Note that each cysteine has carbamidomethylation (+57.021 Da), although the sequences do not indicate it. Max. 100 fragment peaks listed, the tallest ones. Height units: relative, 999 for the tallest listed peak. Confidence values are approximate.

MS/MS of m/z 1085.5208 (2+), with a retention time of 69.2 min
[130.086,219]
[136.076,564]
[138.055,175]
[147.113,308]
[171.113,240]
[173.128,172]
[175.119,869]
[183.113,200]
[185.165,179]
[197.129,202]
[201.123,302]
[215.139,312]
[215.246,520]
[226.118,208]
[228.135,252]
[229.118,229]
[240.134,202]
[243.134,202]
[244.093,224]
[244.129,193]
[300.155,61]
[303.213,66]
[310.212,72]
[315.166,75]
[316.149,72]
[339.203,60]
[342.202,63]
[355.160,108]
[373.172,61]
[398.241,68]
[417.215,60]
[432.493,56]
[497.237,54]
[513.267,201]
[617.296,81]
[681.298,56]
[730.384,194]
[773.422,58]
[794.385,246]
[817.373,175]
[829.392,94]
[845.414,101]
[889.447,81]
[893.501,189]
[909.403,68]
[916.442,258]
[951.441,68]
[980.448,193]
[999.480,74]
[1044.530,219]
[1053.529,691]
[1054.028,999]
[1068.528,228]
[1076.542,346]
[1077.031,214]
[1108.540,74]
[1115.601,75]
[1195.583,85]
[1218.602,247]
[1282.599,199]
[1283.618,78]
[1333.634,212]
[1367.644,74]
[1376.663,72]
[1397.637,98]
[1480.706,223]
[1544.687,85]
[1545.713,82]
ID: LGVQDLFN(deam)SSKADLSGM(ox)SGAR (prob. 0.99)
Modifications: deamidation on N8 and oxidation on M17 | Theoretical neutral mass: 2169.0372 Da | Cleavages seen: 13 of 20 | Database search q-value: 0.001 | From protein: Leukocyte elastase inhibitor (SERPINB1, P30740) | Measured neutral mass: 2169.027 Da | Order taken from the database: L1-G2, V3-Q4, S15-A20
Fragment ions: 1054.03 p-CH4SO++ isotope, 175.12 y1+, 1053.53 p-CH4SO++, 916.44 y10-CH4SO+, 1218.60 y13-CH4SO+, 794.39 y8+, 171.11 b2+, 1480.71 y15-CH4SO+, 1077.03 p-NH3++, 1333.63 y14-CH4SO+, 513.27 b5+, 1282.60 y13+, 730.38 y8-CH4SO+, 980.45 y10+, 845.41 y9-CH4SO+, 1397.64 y14+, 829.39 y16++, 1544.69 y15+, 1195.58 y12+, 617.30 y7-CH4SO+, 315.17 int. KAD, 1108.54 y11+, 316.15 int. DLS, 1376.66 b13+, 398.24 b4+, 909.40 y9+, 300.16 int. ADL, 373.17 int. DLSG, 773.42 b7+, 681.30 y7+

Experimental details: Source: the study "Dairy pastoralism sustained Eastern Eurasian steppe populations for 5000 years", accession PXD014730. The sample was taken from Homo sapiens. Ancient dental calculus from individuals at archaeological sites in the Eastern Eurasian steppe was analysed by shotgun proteomics to detect dietary milk proteins. The aim was to date the onset of ruminant and horse dairying across about 5000 years. Experimental condition: material: dental calculus; extract: demineralized, SP3 protein extraction. Protein digestion was performed with trypsin. The mass spectrometer was Q Exactive.